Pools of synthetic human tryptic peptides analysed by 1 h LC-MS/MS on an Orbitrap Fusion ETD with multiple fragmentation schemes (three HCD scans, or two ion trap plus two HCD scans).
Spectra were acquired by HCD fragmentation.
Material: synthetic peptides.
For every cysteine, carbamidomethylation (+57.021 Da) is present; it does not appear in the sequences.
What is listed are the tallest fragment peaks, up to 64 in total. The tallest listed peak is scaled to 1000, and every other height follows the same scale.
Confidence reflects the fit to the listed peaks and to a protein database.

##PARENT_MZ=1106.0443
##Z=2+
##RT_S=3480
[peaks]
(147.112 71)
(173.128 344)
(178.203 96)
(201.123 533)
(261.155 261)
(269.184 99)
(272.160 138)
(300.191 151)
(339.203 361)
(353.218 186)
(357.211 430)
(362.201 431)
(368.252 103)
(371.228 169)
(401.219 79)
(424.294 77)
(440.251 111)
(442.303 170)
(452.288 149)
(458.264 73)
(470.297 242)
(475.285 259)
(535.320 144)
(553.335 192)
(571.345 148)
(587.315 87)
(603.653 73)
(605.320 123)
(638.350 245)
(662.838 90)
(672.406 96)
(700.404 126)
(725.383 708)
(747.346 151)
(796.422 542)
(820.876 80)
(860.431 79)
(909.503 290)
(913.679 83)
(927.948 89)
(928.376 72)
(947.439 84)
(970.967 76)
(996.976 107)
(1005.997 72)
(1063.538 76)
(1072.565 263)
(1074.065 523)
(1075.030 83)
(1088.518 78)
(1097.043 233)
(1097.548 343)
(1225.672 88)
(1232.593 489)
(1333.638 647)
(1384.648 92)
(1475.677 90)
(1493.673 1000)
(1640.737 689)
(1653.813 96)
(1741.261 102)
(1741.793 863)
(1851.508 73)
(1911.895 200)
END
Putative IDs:
* SLVGLTFCTCYLASYLTNK (firm)
Formula: C99H155N23O30S2; Calculated monoisotopic mass: 2210.0752 Da; Precursor mass error: -0.5 ppm
Annotation: 147.112 = y1, 261.155 = y2, 362.201 = y3, 475.285 = y4, 638.350 = y5, 725.383 = y6, 796.422 = y7, 909.503 = y8, 1072.565 = y9, 1232.593 = y10, 1333.638 = y11, 1493.673 = y12, 747.346 = y12++, 1640.737 = y13, 820.876 = y13++, 1741.793 = y14, 927.948 = y15++, 1911.895 = y16, 1005.997 = y17++, 201.123 = b2, 300.191 = b3, 357.211 = b4, 470.297 = b5, 571.345 = b6, 458.264 = y4-NH3, 1475.677 = y12-H2O, 947.439 = y16-H2O++, 996.976 = y17-H2O++, 339.203 = b4-H2O, 452.288 = b5-H2O, 553.335 = b6-H2O, 700.404 = b7-H2O, 860.431 = b8-H2O, 173.128 = a2, 442.303 = a5, 1097.043 = parent-H2O++, 272.160 = internal-GLT, 371.228 = internal-VGLT, 1097.548 = parent-H2O++ isotope